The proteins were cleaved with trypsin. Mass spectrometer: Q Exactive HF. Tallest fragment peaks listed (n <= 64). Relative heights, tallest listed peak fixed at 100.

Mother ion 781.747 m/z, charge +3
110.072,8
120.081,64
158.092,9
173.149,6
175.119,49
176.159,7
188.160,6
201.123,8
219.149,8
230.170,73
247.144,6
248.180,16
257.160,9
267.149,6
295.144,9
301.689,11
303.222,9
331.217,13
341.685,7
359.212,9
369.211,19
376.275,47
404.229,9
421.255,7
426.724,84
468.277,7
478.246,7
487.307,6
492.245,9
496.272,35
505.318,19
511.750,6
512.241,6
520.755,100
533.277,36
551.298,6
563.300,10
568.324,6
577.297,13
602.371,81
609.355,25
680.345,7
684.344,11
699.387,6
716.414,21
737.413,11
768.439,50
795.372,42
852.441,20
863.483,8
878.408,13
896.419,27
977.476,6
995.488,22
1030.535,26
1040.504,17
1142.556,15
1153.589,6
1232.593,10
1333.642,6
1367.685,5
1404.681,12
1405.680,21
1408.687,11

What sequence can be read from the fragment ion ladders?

Precursor: m/z 781.747; charge: 3+; neutral mass: 2342.219 Da.

Starting from water plus a proton (19.018), the y series reads from the C-terminus:
y1 376.275: +357.257 = K(+229.16)
y2 505.318: +129.043 = E
y3 602.371: +97.053 = P
y4 716.414: +114.043 = N
y5 863.483: +147.069 = F
Remainder from the last y ion to MH+: 1479.74 = a gap, not read here

With a proton (1.007) as the starting point, the b ladder from the N-terminus reads:
b1 359.212: +358.205 = E with the terminal +229.16
b2 496.272: +137.060 = H
b3 609.355: +113.083 = L/I
b4 737.413: +128.058 = Q
b5 852.441: +115.028 = D
b7 1040.504: +188.063 = a gap that fits G + M, or S + T (order open)
b8 1153.589: +113.085 = L/I
b10 1367.685: +214.096 = a gap that fits D + V (order open)

Between the cleavages of b 1367.685 and y 863.483, by the precursor mass: 113.07 = L/I

That gives [+229.1629]-EHLQD(188.063 Da)L(214.096 Da)LFNPEK[+229.1629]; these steps do not settle the rest. L is written for L/I.

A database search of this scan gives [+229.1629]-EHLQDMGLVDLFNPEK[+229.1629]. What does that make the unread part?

188.063 Da is MG, whose residues add up to 188.062.
214.096 Da is VD, whose residues add up to 214.095.
Total: 2342.235 Da calculated, 2342.219 Da from the precursor.

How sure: very strong
Annotation:
376.275  y(1)
505.318  y(2)
602.371  y(3)
301.689  y(3)²⁺
716.414  y(4)
863.483  y(5)
359.212  b(1)
496.272  b(2)
609.355  b(3)
737.413  b(4)
369.211  b(4)²⁺
852.441  b(5)
426.724  b(5)²⁺
492.245  b(6)²⁺
1040.504  b(7)
520.755  b(7)²⁺
1153.589  b(8)
577.297  b(8)²⁺
1367.685  b(10)
684.344  b(10)²⁺
487.307  y(2)-H2O
699.387  y(4)-NH3
511.750  b(7)-H2O²⁺
512.241  b(7)-NH3²⁺
331.217  a(1)
468.277  a(2)
110.072  immonium H
120.081  immonium F
230.170  whole tag